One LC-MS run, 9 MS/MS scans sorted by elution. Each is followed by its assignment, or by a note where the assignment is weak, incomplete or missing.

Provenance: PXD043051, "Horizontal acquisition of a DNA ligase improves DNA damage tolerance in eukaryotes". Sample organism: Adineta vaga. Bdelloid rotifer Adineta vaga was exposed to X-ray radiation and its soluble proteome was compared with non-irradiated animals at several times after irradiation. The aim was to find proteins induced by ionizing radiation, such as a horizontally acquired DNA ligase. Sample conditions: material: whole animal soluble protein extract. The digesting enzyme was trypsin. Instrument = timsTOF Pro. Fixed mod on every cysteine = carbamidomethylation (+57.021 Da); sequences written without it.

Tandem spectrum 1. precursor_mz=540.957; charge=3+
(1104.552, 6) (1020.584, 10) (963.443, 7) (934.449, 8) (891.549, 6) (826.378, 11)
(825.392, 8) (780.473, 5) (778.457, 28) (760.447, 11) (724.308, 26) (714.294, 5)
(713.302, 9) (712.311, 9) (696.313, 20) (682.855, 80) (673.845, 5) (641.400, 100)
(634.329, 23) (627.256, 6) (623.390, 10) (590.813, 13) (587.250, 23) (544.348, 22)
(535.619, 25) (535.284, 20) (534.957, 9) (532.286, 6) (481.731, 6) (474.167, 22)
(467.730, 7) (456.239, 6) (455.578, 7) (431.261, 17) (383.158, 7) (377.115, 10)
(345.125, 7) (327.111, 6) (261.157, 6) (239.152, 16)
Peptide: QKPSCEIHPLGIGGK [99%]
Calculated monoisotopic mass: 1619.8454 Da; Cleavages seen: 10 of 14; Residues the ladder does not order: Q1-K2, G11-I12, G13-K15
Peak identities:
641.400,y_7
682.855,y_13(2+)
778.457,y_8
724.308,int. PSCEIH
535.619,precursor-NH3(3+) M+1
634.329,y_12(2+)
587.250,int. PSCEI
544.348,y_6
474.167,int. PSCE
535.284,precursor-NH3(3+)
431.261,y_5
239.152,b_2-H2O
590.813,y_11(2+)
826.378,b_7-NH3
1020.584,y_10
377.115,int. SCE
534.957,precursor-H2O(3+)
713.302,b_6-NH3
712.311,b_6-H2O
825.392,b_7-H2O
963.443,b_8-NH3
345.125,int. PSC
891.549,y_9
261.157,y_3
481.731,b_8-H2O(2+)
327.111,int. PSC-H2O
673.845,y_13-H2O(2+)

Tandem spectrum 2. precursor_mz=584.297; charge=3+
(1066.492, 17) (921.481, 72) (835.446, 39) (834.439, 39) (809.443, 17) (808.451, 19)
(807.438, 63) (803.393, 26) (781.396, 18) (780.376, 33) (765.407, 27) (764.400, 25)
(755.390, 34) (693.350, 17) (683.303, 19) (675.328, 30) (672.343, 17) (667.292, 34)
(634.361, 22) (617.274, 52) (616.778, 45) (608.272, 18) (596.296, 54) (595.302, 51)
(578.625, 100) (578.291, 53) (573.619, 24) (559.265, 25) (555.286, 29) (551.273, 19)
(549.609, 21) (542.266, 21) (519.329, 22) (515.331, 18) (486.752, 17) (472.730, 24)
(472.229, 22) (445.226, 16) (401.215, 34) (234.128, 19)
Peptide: SHQQWLHAEDMLKK [90%]
Calculated monoisotopic mass: 1749.8621 Da; Cleavages seen: 6 of 13; Residues the ladder does not order: H2-W5, A8-E9, M11-K14
Peak identities:
578.625,precursor-NH3(3+)
578.291,precursor-H2O(3+)
617.274,b_10(2+) M+1
616.778,b_10(2+)
835.446,y_7 M+1
834.439,y_7
755.390,y_12-NH3(2+)
667.292,b_5
780.376,b_6
555.286,y_13(3+)
559.265,b_9(2+)
519.329,y_4
634.361,y_5
608.272,b_10-NH3(2+)

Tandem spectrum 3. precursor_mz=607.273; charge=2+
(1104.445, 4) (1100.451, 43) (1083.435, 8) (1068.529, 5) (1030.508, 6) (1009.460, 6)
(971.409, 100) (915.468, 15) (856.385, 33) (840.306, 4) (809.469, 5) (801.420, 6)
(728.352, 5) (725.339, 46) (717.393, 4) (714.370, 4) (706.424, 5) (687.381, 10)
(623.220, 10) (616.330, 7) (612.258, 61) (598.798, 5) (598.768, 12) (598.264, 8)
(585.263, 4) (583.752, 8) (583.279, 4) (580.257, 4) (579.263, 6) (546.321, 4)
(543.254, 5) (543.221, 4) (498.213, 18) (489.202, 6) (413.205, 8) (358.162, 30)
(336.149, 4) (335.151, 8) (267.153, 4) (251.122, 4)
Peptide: IEDMINYCR [99%]
Calculated monoisotopic mass: 1212.5267 Da; Cleavages seen: 7 of 8; Residues the ladder does not order: C8-R9
Peak identities:
971.409,y_7
612.258,y_4
725.339,y_5
1100.451,y_8
856.385,y_6
358.162,b_3
498.213,y_3
598.768,precursor-H2O(2+) M+1
335.151,y_2
598.264,precursor-H2O(2+)
1083.435,y_8-NH3
489.202,b_4

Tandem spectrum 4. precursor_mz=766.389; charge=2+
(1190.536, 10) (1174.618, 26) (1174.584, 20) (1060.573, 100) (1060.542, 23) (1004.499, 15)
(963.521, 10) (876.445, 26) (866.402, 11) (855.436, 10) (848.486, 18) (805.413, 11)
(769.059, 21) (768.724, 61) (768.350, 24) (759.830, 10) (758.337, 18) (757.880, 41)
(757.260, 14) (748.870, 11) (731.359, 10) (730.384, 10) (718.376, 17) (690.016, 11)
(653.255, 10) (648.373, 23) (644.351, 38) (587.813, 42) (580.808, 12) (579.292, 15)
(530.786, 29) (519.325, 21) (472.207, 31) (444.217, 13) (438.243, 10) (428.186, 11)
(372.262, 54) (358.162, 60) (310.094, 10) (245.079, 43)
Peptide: DEINPDSLEFPKK [99%]
Calculated monoisotopic mass: 1530.7566 Da; Cleavages seen: 8 of 12; Residues the ladder does not order: D1-E2, S7-L8, P11-K13
Peak identities:
1060.573,y_9
358.162,b_3
372.262,y_3
245.079,b_2
587.813,y_10(2+)
757.880,precursor-NH3(2+)
644.351,y_11(2+)
472.207,b_4
530.786,y_9(2+)
1174.618,y_10
648.373,y_5
519.325,y_4
848.486,y_7
579.292,y_10-NH3(2+)
866.402,b_8-H2O
963.521,y_8

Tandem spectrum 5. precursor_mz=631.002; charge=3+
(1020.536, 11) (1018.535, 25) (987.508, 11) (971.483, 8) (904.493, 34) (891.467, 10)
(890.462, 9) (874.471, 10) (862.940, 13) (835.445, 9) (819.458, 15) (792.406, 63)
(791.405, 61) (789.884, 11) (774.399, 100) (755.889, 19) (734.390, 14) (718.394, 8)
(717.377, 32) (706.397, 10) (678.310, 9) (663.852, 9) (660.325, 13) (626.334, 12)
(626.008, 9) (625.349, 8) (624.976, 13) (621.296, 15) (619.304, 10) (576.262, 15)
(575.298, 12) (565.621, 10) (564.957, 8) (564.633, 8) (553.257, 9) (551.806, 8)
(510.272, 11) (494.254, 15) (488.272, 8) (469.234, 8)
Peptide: IDHPSALGLNVGDDLQVK [90%]
Calculated monoisotopic mass: 1889.9847 Da; Cleavages seen: 7 of 17; Residues the ladder does not order: I1-A6, D13-K18
Peak identities:
774.399,y_7
791.405,b_8
904.493,b_9
717.377,y_6
1018.535,b_10
621.296,b_6
494.254,y_9(2+)
734.390,b_7
987.508,y_9

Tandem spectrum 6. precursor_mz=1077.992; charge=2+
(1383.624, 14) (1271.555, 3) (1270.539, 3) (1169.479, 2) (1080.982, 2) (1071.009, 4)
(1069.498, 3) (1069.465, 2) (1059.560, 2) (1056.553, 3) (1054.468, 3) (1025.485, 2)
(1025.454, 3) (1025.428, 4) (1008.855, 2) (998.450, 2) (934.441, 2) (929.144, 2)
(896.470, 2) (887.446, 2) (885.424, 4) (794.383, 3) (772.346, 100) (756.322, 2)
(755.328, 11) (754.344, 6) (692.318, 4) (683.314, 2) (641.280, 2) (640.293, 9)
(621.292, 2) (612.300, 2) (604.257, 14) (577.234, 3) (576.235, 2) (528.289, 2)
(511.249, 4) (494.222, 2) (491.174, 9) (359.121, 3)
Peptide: SVLHQDNEMDTIPALNDEN [90%]
Calculated monoisotopic mass: 2153.9535 Da; Cleavages seen: 7 of 18; Residues the ladder does not order: S1-N7, E8-M9, P13-A14, N16-N19
Peak identities:
772.346,y_7
1383.624,b_12
604.257,y_5
755.328,y_7-NH3
491.174,y_4
640.293,int. PALNDE
754.344,y_7-H2O
511.249,int. PALND
692.318,b_12(2+)
885.424,y_8
794.383,b_7
1025.454,y_18-H2O(2+)
359.121,y_3-H2O
1054.468,b_9
1270.539,b_11
1069.465,precursor-NH3(2+)
1169.479,b_10
576.235,b_10-H2O(2+)
683.314,b_12-H2O(2+)

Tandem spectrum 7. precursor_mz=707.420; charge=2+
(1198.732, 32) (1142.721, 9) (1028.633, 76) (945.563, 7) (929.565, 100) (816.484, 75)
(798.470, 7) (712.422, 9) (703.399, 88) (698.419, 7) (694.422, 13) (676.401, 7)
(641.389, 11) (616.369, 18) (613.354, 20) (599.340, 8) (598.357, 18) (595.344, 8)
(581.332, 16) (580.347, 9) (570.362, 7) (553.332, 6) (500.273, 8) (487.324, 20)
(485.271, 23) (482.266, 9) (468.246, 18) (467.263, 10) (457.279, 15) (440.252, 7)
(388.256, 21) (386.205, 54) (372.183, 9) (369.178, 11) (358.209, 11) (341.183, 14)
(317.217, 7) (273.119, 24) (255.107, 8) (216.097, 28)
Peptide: NTGLVLLSEVALGK [99%]
Calculated monoisotopic mass: 1412.8239 Da; Cleavages seen: 10 of 13; Residues the ladder does not order: N1-T2, L12-K14
Peak identities:
929.565,y_9
703.399,y_7
1028.633,y_10
816.484,y_8
386.205,b_4
1198.732,y_12
216.097,b_2
273.119,b_3
485.271,b_5
388.256,y_4
487.324,y_5
616.369,y_6
598.357,b_6
468.246,b_5-NH3
581.332,b_6-NH3
457.279,a_5
641.389,y_13-H2O(2+)
358.209,a_4
369.178,b_4-NH3
467.263,b_5-H2O
580.347,b_6-H2O
599.340,y_6-NH3
255.107,b_3-H2O
570.362,a_6
698.419,precursor-H2O(2+)
317.217,y_3
798.470,b_8

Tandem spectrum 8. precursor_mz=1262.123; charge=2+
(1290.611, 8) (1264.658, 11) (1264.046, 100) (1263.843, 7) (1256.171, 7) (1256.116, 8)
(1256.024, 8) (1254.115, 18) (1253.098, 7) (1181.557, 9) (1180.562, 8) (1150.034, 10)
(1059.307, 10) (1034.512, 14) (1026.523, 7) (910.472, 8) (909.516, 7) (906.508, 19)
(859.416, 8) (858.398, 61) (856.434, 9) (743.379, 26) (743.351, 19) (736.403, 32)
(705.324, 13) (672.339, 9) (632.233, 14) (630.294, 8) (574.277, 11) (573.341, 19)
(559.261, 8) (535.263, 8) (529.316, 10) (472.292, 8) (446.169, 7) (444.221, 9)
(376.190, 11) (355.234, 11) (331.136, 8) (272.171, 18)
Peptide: LFDVNDKTEYVETIIAHCIDK [90%]
Calculated monoisotopic mass: 2522.2363 Da; Cleavages seen: 5 of 20; Residues the ladder does not order: L1-D3, V4-D6, K7-I14, A16-H17, C18-K21
Peak identities:
743.351,y_6
376.190,b_3
856.434,y_7
910.472,y_15(2+)
535.263,y_4
1180.562,b_20-NH3(2+)
1253.098,precursor-H2O(2+)

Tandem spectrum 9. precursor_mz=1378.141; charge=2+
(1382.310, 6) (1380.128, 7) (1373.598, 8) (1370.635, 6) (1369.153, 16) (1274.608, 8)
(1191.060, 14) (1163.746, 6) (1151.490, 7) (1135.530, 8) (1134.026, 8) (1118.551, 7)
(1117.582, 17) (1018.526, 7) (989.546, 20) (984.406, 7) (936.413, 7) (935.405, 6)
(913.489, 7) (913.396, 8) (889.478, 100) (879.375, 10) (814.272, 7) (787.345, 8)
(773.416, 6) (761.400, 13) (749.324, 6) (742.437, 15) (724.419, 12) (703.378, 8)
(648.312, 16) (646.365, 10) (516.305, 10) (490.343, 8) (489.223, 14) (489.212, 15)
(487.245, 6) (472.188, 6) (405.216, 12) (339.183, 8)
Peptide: TDTVVILSGEGADEVCQGYIYFYR [60%] / CTLNPYYNESFTFEVPFEQIQK with an M+1 precursor [15%]
Peak identities, taking the likeliest candidate:
648.312,y_4
1369.153,precursor-H2O(2+)
742.437,b_7
761.400,y_5
724.419,b_7-H2O
935.405,y_15(2+)